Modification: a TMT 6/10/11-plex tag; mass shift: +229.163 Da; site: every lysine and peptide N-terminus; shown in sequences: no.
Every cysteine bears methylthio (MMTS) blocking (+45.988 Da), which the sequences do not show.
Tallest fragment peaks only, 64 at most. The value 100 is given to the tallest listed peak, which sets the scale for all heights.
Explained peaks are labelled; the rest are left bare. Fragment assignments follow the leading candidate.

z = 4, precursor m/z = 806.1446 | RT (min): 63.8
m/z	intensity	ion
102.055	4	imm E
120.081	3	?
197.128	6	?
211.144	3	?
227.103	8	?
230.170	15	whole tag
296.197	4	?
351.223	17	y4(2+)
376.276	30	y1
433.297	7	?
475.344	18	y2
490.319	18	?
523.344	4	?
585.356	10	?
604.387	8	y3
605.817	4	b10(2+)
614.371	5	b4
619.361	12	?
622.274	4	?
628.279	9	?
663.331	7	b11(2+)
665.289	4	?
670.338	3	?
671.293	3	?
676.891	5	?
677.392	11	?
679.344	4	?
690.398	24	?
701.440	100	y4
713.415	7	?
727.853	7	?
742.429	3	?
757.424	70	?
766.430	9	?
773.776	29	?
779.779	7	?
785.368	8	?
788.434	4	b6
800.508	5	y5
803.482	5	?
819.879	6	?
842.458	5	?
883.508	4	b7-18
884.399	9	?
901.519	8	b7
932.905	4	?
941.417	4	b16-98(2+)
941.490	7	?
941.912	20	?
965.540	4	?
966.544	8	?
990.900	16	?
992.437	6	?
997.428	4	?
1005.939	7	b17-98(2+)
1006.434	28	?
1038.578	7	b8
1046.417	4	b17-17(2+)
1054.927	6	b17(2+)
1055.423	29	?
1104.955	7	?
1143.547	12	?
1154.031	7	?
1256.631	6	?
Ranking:
1. AEALSSLHGDDQDS(+79.97)EDEVLTVPEVK: 0.99
Formula: C128[13C]8H220N31[15N]2O54P | Monoisotopic mass: 3220.5430 Da | Share of listed intensity explained: 36% | Bond coverage: 12 of 24 | Protein: Cation-independent mannose-6-phosphate receptor (Igf2r, Q07113) | Protein positions: 2388-2412 | Species: Mus musculus | Precursor neutral mass: 3220.549 Da | Order not shown by the fragments: A1-L4, G9-D10, Q12-E17, V18-T20

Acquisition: The sample analysed here came from Mus musculus. The sample: strain: C57BL/6J; material: quadriceps muscle; extract: TiO2 phosphopeptide enrichment (acetyl-lysine flow-through); sex: male; mixed groups: young, aged, aged + Corylin, pooled reference. Digest: trypsin. Which instrument? Orbitrap Fusion Lumos.